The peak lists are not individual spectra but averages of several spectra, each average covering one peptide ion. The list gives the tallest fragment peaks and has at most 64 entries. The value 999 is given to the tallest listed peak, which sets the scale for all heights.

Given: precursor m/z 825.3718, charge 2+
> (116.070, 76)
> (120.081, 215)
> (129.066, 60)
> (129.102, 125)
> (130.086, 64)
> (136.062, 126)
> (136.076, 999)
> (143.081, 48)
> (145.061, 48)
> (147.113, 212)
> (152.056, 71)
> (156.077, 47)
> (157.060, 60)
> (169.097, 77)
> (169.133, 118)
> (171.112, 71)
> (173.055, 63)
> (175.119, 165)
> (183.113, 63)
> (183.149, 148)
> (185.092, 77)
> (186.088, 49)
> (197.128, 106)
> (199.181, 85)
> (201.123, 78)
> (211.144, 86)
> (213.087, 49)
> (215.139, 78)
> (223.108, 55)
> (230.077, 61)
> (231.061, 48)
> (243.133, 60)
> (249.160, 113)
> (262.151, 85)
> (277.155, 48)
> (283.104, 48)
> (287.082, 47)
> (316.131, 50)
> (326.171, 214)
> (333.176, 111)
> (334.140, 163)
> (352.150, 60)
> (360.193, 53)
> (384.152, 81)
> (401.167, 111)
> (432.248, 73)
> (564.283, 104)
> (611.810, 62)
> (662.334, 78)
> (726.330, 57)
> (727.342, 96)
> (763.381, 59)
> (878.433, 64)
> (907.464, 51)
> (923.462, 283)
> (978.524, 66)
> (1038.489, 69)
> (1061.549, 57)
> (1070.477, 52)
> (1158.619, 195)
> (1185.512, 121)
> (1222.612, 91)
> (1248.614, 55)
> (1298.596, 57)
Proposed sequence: TSYLDC[Carbamidomethyl]FTTEVGEK
P(correct): 0.99
Mods: carbamidomethylation on C6; Matched intensity: 36%; Bonds covered: 8 of 13; Order taken from the database: T1-Y3, C6-F7, T9-E10, G12-E13
Marked peaks: 147.113 (y1), 333.176 (y3), 432.248 (y4), 662.334 (y6), 763.381 (y7), 1070.477 (y9), 1185.512 (y10), 1298.596 (y11), 352.150 (b3), 129.102 (y1-H2O), 130.086 (y1-NH3), 334.140 (b3-H2O), 120.081 (imm F), 136.076 (imm Y)

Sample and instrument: The sample material stems from Escherichia coli. Fragmented by HCD.